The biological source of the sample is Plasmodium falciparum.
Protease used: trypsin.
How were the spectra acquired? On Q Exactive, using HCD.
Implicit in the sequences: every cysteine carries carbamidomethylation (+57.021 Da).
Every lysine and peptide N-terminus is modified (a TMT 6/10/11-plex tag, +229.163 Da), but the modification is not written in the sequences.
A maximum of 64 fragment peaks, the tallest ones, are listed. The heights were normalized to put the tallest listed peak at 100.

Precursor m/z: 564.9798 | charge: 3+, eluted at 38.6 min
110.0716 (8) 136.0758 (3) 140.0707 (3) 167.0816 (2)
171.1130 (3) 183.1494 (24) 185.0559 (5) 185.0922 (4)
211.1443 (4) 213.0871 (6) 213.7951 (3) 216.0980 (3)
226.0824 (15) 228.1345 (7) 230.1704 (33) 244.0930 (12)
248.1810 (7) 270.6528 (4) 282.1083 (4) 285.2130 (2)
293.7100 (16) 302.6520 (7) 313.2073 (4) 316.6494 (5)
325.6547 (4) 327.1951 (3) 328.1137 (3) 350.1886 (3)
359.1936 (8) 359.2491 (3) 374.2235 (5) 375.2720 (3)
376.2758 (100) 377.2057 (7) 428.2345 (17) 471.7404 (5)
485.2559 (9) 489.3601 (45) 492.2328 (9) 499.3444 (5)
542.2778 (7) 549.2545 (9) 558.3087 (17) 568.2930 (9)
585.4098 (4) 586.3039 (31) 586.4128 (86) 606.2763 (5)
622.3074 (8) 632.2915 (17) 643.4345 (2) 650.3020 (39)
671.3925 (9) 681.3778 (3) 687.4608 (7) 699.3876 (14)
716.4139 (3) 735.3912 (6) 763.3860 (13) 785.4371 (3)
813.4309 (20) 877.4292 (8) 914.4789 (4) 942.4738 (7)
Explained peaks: y1 376.2758, y2 489.3601, y3 586.4128, y3++ 293.7100, y4 687.4608, b1 377.2057, b2 492.2328, b3 549.2545, b4 650.3020, b5 763.3860, b6 877.4292, y1-NH3 359.2491, b2-CH4SO 428.2345, b3-CH4SO 485.2559, b4-CH4SO 586.3039, b4-H2O 632.2915, b5-CH4SO 699.3876, b6-CH4SO 813.4309, b7-CH4SO 942.4738, a4 622.3074, a5 735.3912, internal PI-CO 183.1494, internal PI 211.1443, internal NE-CO 216.0980, internal NE-H2O 226.0824, internal LN 228.1345, internal NE 244.0930, whole tag 230.1704
Rank 1: M[Oxidation]DGTLNETPIK
Est. probability: 0.99
Calculated mass: 1691.9170 Da | Mass error: +0.4 ppm | Intensity explained: 76% | Cleavages seen: 10 of 10 | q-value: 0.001 | Protein match: Protein disulfide-isomerase (PF3D7_0827900, C0H4Y6) | Organism: Plasmodium falciparum | Precursor neutral mass: 1691.918 Da